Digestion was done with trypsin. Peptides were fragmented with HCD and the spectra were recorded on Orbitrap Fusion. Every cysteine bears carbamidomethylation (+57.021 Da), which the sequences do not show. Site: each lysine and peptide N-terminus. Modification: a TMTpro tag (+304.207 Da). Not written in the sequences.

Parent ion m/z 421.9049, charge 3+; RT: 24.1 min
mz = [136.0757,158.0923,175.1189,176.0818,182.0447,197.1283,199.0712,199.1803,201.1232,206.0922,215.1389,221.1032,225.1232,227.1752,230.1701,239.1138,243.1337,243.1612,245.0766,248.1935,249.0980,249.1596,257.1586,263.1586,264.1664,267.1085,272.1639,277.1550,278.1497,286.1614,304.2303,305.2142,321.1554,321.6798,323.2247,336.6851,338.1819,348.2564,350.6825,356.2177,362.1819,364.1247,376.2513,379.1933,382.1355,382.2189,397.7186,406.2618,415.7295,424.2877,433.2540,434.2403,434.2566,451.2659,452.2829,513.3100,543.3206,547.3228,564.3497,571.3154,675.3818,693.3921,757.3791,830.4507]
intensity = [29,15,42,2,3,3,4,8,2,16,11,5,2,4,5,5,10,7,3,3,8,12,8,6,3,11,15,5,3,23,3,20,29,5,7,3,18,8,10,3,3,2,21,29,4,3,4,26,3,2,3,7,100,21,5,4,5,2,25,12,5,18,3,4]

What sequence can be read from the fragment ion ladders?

At charge 3+, a precursor m/z of 421.9049 gives a neutral mass of 1262.693 Da.

Reading the y ions from the C-terminus, with water plus a proton (19.018) as the start:
y1 175.1189: +156.1011 = R
y2 338.1819: +163.0630 = Y
y3 451.2659: +113.0840 = L/I
y4 564.3497: +113.0838 = L/I
y5 693.3921: +129.0424 = E
y6 830.4507: +137.0586 = H
What is left from the last y ion to MH+: 433.25 = E with the terminal +304.21

b series from the N-terminal end, starting value H+ (1.007):
b1 434.2566: +433.2493 = E with the terminal +304.21
b2 571.3154: +137.0588 = H

Assigned peptide EHELLYR, theoretical mass 1262.694 Da. The mass differences alone cannot distinguish L from I.

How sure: confident, 99%
Annotated peaks: 136.0757 = immonium Y | 158.0923 = y1-NH3 | 175.1189 = y1 | 199.1803 = int. LL-CO | 215.1389 = int. EL-CO | 225.1232 = int. EL-H2O | 227.1752 = int. LL | 239.1138 = int. HE-CO | 243.1337 = int. EL | 249.0980 = int. HE-H2O | 267.1085 = int. HE | 277.1550 = b2-H2O++ | 286.1614 = b2++ | 305.2142 = cleaved tag | 321.1554 = y2-NH3 | 338.1819 = y2 | 350.6825 = b3++ | 356.2177 = int. ELL | 406.2618 = a1 | 415.7295 = y6++ | 433.2540 = y3-H2O | 434.2403 = y3-NH3 | 434.2566 = b1 | 451.2659 = y3 | 543.3206 = a2 | 547.3228 = y4-NH3 | 564.3497 = y4 | 571.3154 = b2 | 675.3818 = y5-H2O | 693.3921 = y5 | 830.4507 = y6